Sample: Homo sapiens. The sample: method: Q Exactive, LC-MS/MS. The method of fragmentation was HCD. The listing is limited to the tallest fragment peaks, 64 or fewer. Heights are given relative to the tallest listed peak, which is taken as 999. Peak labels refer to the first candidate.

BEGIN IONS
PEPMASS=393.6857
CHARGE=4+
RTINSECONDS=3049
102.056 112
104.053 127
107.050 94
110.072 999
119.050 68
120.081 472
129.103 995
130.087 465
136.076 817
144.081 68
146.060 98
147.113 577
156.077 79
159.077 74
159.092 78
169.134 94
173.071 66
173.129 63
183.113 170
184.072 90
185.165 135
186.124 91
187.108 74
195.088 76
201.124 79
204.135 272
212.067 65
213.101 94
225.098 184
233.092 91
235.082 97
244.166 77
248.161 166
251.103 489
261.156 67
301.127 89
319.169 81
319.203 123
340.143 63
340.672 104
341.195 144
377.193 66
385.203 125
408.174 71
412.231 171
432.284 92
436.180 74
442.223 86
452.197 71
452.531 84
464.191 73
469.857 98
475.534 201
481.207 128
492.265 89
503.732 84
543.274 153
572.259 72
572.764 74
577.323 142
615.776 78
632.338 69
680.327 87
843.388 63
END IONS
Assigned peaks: y1 +K = 147.113, y2 +G = 204.135, y3 +H = 341.195, y4 +A = 412.231, y5 +M = 543.274, y6 +H = 680.327, y6²⁺ = 340.672, y7 +Y = 843.388, y8²⁺ +Y = 503.732, y9²⁺ +H = 572.259, y10²⁺ +S = 615.776, y1-H2O = 129.103, y1-NH3 = 130.087, y2-H2O = 186.124, y2-NH3 = 187.108, internal HG = 195.088, internal SH = 225.098, internal HY = 301.127, internal HMA = 340.143, internal HYY = 464.191, M immonium = 104.053, H immonium = 110.072, Y immonium = 136.076, y9²⁺+i = 572.764
Candidate sequences: {"LNNSHYYHMAHGK": 0.99}
Modifications: none | Elemental formula: C69H98N22O19S | Explained intensity: 56% | Precursor neutral mass: 1570.714 Da | Residues whose order the peaks leave open: L1-N3